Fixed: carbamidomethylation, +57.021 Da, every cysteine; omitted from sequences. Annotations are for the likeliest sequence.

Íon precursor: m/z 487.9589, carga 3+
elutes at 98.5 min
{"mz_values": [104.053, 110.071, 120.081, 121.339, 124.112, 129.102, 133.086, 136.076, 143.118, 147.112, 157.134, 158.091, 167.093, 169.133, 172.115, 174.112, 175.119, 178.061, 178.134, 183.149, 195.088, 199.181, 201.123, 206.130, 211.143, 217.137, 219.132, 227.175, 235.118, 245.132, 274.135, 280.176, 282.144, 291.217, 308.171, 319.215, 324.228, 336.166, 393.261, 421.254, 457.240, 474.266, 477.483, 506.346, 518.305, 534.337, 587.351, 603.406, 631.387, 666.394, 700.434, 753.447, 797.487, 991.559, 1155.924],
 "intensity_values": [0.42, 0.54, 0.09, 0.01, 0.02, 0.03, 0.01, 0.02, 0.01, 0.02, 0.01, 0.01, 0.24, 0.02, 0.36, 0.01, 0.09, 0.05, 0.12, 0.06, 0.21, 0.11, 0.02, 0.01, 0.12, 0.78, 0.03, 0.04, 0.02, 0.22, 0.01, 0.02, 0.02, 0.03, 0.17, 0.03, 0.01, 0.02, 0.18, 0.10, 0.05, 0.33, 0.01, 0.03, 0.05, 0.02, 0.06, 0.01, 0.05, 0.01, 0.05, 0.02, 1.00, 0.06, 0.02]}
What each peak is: {"y1+": 175.119, "y4+": 474.266, "y5+": 587.351, "y6+": 700.434, "y7+": 797.487, "y9+": 991.559, "b2+": 245.132, "y1-NH3+": 158.091, "y4-NH3+": 457.240, "a2+": 217.137, "int GH-CO": 167.093, "int PL-CO": 183.149, "int GH": 195.088, "int LI-CO": 199.181, "int PL": 211.143, "int LI": 227.175, "int HP": 235.118, "int LGH": 308.171, "int PLI": 324.228, "int ILGH": 421.254, "immonium M": 104.053, "immonium H": 110.071}
Shortlist:
- MLILGHPLIPTTR	99%
Modifications: none
Molecular formula: C67H116N18O16S
Mass error: +0.8 ppm
Backbone bonds with an ion: 7 of 12
Protein: Uncharacterized protein (F7218_01400, A0A7K1NYW7)
Location: 1-13
Organism: Helicobacter pylori
Neutral mass: 1460.855 Da
Order not fixed by the main ion series: M1-L2, G5-H6, P10-T12

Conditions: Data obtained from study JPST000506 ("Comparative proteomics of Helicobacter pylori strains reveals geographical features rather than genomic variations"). Sample conditions: organism: Helicobacter pylori. Digest: trypsin.